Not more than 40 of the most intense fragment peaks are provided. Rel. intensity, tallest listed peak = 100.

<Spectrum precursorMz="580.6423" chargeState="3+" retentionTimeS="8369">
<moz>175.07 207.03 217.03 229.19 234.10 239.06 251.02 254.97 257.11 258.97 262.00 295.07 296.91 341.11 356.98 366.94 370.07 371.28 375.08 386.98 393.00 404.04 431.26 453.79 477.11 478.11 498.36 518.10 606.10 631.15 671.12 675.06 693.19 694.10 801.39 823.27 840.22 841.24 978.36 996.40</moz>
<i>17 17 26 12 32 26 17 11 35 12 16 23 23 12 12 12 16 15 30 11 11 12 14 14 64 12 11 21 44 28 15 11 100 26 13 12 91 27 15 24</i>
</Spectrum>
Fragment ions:
* 175.07 = y1+ +R
* 477.11 = y4+ +SNT
* 239.06 = y4++
* 606.10 = y5+ +E
* 693.19 = y6+ +S
* 840.22 = y7+ +F
* 996.40 = y9+ +GV
* 262.00 = b2+ +NF
* 375.08 = b3+ +L
* 518.10 = b4+ +E[Methyl]
* 631.15 = b5+ +L
* 801.39 = b7+ +LG
* 823.27 = y7-NH3+
* 978.36 = y9-H2O+
* 356.98 = b3-H2O+
* 234.10 = a2+
* 478.11 = y4+ isotope
* 694.10 = y6+ isotope
* 841.24 = y7+ isotope
Best candidate: NFLE[Methyl]LLGVFSESNTR, good
Elemental formula: C78H122N20O25
Calculated mass: 1738.8890 Da
Mass error: +9.2 ppm
Matched intensity: 65%
Bonds covered: 11 of 14
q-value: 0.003
Observed mass: 1738.905 Da
Residues the ladder does not order: N1-F2, S12-T14

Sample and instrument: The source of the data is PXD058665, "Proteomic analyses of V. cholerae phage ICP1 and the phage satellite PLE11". Species in the dataset: Vibrio cholerae O1 biovar El Tor str. N16961 and Vibrio phage ICP1_2006_E. Conditions of this sample: strain: ICP1_2006_Dha_E deltaCRISPR deltacas2-3; material: purified ICP1 virions; genotype: PLE-negative host; treatment: infection with ICP1_2006_Dha_E deltaCRISPR deltacas2-3 at MOI 2.5. Digestion enzyme: trypsin. MS2 spectra: HCD, acquired on Orbitrap Fusion Lumos. Fragments were measured at unit resolution, so match them within 0.5 m/z.